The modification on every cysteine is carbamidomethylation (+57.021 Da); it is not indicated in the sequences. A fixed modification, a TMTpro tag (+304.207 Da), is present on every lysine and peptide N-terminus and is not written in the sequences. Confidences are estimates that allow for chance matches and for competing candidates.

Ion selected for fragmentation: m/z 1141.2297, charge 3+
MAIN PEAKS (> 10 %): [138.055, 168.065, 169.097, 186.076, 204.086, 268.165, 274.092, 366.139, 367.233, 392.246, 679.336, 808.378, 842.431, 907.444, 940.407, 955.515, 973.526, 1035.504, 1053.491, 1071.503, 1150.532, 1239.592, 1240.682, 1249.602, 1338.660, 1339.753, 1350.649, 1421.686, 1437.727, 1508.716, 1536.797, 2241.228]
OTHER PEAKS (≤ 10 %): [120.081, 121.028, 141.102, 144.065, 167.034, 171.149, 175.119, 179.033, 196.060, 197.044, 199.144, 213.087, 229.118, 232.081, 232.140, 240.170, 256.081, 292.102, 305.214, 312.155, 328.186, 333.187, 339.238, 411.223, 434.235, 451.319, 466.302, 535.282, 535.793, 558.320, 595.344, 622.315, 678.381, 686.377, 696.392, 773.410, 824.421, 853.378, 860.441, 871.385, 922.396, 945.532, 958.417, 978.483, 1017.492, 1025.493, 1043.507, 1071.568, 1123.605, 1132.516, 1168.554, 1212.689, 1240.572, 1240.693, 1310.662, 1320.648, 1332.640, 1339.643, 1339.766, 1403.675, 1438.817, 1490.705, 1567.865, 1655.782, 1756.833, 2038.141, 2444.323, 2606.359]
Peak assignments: {"175.119": "y(1)+ +R", "232.140": "y(2)+ +G", "333.187": "y(3)+ +T", "434.235": "y(4)+ +T", "535.282": "y(5)+ +T", "622.315": "y(6)+ +S", "679.336": "y(7)+ +G", "808.378": "y(8)+ +E", "907.444": "y(9)+ +V", "978.483": "y(10)+ +A", "1035.504": "y(11)+ +G", "1150.532": "y(12)+ +N(deam)", "1249.602": "y(13)+ +V", "1350.649": "y(14)+ +T", "1421.686": "y(15)+ +A", "1508.716": "y(16)+ +S", "1655.782": "y(17)+ +F", "1756.833": "y(18)+ +T", "392.246": "b(1)+ +S", "871.385": "b(5)+", "958.417": "b(6)+ +S", "1071.503": "b(7)+ +L", "1168.554": "b(8)+ +P", "1239.592": "b(9)+ +A", "1338.660": "b(10)+ +V", "1437.727": "b(11)+ +V", "1536.797": "b(12)+ +V", "1017.492": "y(11)-H2O+", "1132.516": "y(12)-H2O+", "1332.640": "y(14)-H2O+", "1403.675": "y(15)-H2O+", "1490.705": "y(16)-H2O+", "1310.662": "y(27)-H2O++", "558.320": "b(3)-H3PO4+", "686.377": "b(4)-H3PO4+", "773.410": "b(5)-H3PO4+", "853.378": "b(5)-H2O+", "860.441": "b(6)-H3PO4+", "940.407": "b(6)-H2O+", "973.526": "b(7)-H3PO4+", "1053.491": "b(7)-H2O+", "1240.682": "b(10)-H3PO4+", "1320.648": "b(10)-H2O+", "1339.753": "b(11)-H3PO4+", "1438.817": "b(12)-H3PO4+", "1567.865": "b(13)-H3PO4+", "1043.507": "a(7)+", "141.102": "internal-PA-CO", "169.097": "internal-PA", "171.149": "internal-VV-CO", "199.144": "internal-VV", "229.118": "internal-VE", "268.165": "internal-PAV", "328.186": "internal-VVE", "367.233": "internal-PAVV", "466.302": "internal-PAVVV", "595.344": "internal-PAVVVE", "120.081": "imm. F", "305.214": "whole tag"}
Candidates:
1) SPS(ph)QSSLPAVVVETFSATVN(deam)GAVEGSTTTGR: good, 90%
Modified residues: phosphorylation on S3 and deamidation on N20 | Elemental formula: C136[13C]7H235N36[15N]2O56P | Calculated mass: 3420.6622 Da | Protein: Myc box-dependent-interacting protein 1 (Bin1, A0A8I5Y9B3) | Residues: 332-362 | Measured neutral mass: 3420.667 Da | Order not shown by the fragments: P2-S5

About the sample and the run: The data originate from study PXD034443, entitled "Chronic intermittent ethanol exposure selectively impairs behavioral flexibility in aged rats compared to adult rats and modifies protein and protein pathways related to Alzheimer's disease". Source organism: Rattus norvegicus. Experimental condition: material: hippocampus; time: aged (70 weeks old at start); extract: phosphopeptide enrichment; tmt mix: ethanol gavage and water gavage rats; fraction: 11. The protein sample was treated with trypsin for digestion. Data acquired on Q Exactive HF.